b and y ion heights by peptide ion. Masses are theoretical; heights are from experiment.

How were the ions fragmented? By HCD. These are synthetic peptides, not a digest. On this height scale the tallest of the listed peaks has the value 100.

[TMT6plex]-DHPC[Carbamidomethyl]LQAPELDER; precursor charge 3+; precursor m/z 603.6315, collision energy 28
482.2561  100% <b2>, 490.7447  90% <b6^2>, 758.3679  72% <y6>, 526.2632  58% <b7^2>, 304.1616  54% <y2>, 370.1734  48% <b4^2>
664.3192  43% <y11^2>, 426.7154  32% <b5^2>, 379.6876  29% <y6^2>, 829.4050  28% <y7>, 957.4636  15% <y8>, 345.1971  11% <b1>
753.3665  11% <b11^2>, 1070.5476  11% <y9>, 1051.5193  8% <b7>, 175.1190  7% <y1>, 532.2725  7% <y4>, 852.4235  6% <b5>
661.3151  5% <y5>, 415.2061  4% <y7^2>, 980.4821  4% <b6>, 419.1885  3% <y3>, 639.3109  3% <b9^2>, 739.3395  3% <b4>
1230.5784  2% <y10>, 241.6317  1% <b2^2>, 290.1581  1% <b3^2>, 615.7928  1% <y10^2>

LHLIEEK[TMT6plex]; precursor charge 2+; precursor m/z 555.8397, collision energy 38
251.1503  100% <b2>, 747.4450  44% <y4>, 364.2343  43% <b3>, 860.5291  43% <y5>, 634.3609  34% <y3>, 376.2757  28% <y1>
505.3183  19% <y2>, 499.2976  10% <y6^2>, 477.3184  3% <b4>

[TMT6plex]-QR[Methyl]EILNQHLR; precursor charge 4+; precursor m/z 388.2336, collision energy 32
288.2030  100% <y2>, 329.1977  78% <b3^2>, 499.3032  75% <b6^2>, 385.7397  58% <b4^2>, 425.2619  55% <y3>, 175.1190  49% <y1>
442.2818  38% <b5^2>, 213.1346  34% <y3^2>, 563.3325  18% <b7^2>, 264.6764  9% <b2^2>, 667.3634  9% <y5>, 553.3205  8% <y4>
358.2288  5% <b1>, 770.4722  5% <b4>, 883.5563  5% <b5>, 997.5992  5% <b6>

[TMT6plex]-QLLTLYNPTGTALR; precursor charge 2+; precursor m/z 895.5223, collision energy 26
584.3969  100% <b3>, 358.2288  95% <b1>, 1206.6477  84% <y11>, 471.3128  74% <b2>, 992.5160  67% <y9>, 1432.8158  57% <y13>
1319.7318  55% <y12>, 829.4526  54% <y8>, 685.4446  53% <b4>, 1075.6349  53% <b7>, 798.5287  51% <b5>, 715.4097  50% <y7>
961.5920  42% <b6>, 1105.6000  36% <y10>, 175.1190  34% <y1>, 359.2401  12% <y3>, 517.3093  8% <y5>, 1273.7354  6% <b9>
1431.8044  4% <b11>, 1502.8416  4% <b12>, 288.2030  3% <y2>, 460.2878  3% <y4>, 1330.7568  3% <b10>, 618.3569  2% <y6>